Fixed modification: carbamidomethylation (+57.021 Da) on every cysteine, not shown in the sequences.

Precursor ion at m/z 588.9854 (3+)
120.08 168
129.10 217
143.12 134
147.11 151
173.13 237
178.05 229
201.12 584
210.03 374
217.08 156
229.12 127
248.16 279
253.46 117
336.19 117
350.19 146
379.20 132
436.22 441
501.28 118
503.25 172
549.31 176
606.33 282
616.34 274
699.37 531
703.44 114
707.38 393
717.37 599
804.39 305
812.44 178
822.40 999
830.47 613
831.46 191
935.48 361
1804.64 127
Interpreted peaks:
y8 822.40
b8 830.47
b7 717.37
b7-H2O 699.37
y4 436.22
y7 707.38
y8-H2O 804.39
y6 606.33
y2 248.16
b6 616.34
y1-H2O 129.10
y5 549.31
b5 503.25
internal SE 217.08
y1 147.11
b7-H2O++ 350.19
y3 379.20
Best match: KSEGTLTIIDTGIGMTK [almost certain]
Modified residues: none | Elemental formula: C75H133N19O27S | Calculated monoisotopic mass: 1763.9339 Da | Intensity explained: 65% | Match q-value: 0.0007 | Measured neutral mass: 1763.934 Da | Peptide ends: one end was not made by the enzyme | Order not fixed by the main ion series: K1-T5

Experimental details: Proteolysis was carried out with trypsin. Mass spectrometer: Q Exactive. Fragmentation method: HCD.